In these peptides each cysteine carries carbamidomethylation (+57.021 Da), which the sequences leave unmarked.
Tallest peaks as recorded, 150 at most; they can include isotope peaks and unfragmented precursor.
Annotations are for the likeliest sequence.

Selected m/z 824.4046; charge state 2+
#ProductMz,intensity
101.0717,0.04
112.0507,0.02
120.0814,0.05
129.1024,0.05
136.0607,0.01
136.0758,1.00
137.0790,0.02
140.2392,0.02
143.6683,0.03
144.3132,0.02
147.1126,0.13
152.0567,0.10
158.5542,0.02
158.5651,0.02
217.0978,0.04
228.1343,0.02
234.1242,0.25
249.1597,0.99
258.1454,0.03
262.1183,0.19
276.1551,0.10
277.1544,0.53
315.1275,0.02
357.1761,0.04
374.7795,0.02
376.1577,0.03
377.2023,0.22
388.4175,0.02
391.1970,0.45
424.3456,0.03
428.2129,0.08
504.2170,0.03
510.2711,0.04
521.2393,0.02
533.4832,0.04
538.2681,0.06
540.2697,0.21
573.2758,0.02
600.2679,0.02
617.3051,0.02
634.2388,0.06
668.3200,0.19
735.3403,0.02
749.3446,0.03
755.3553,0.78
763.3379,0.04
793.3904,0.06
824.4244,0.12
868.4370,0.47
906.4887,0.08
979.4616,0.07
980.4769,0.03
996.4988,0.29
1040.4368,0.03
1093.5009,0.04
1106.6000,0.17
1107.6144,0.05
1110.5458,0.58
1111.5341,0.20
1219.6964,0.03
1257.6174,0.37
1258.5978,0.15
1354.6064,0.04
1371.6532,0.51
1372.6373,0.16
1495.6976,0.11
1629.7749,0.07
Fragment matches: 147.1126: y1 +K | 276.1551: y2 +E | 377.2023: y3 +T | 540.2697: y4 +Y | 668.3200: y5 +Q | 755.3553: y6 +S | 868.4370: y7 +L | 996.4988: y8 +Q | 1110.5458: y9 +N | 1257.6174: y10 +F | 1371.6532: y11 +N | 277.1544: b2 +YL | 391.1970: b3 +N | 538.2681: b4 +F | 980.4769: b8 | 1372.6373: b11 +QYT | 129.1024: y1-H2O | 258.1454: y2-H2O | 979.4616: y8-NH3 | 1093.5009: y9-NH3 | 521.2393: b4-NH3 | 763.3379: b6-NH3 | 249.1597: a2 | 510.2711: a4 | 228.1343: internal LN | 234.1242: internal NF-CO | 262.1183: internal NF | 504.2170: internal NFNQ | 101.0717: imm(Q) | 120.0814: imm(F) | 136.0758: imm(Y) | 137.0790: imm(Y) isotope
Interpretation: YLNFNQLSQYTEK
Chance of being right: 0.99
Monoisotopic mass: 1646.7940 Da
Explained intensity: 81%
Backbone bonds with an ion: 11 of 12
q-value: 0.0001
Protein: Aconitate hydratase B (acnB, P36683)
Location: 843-855
Precursor neutral mass: 1646.795 Da
Order not fixed by the main ion series: Y1-L2

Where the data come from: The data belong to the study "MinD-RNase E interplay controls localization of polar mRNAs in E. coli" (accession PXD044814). The sample is from Escherichia coli. Recorded for this sample: strain: chi1488 (minicell-producing); material: minicells (cell poles); extract: anti-GFP pull-down of MS2-GFP-bound RNA, on-bead tryptic digest. The peptides come from proteins digested with trypsin. Instrument used: Q Exactive Plus. Multiply charged fragments may be listed at their singly charged m/z, since the data were charge-deconvoluted.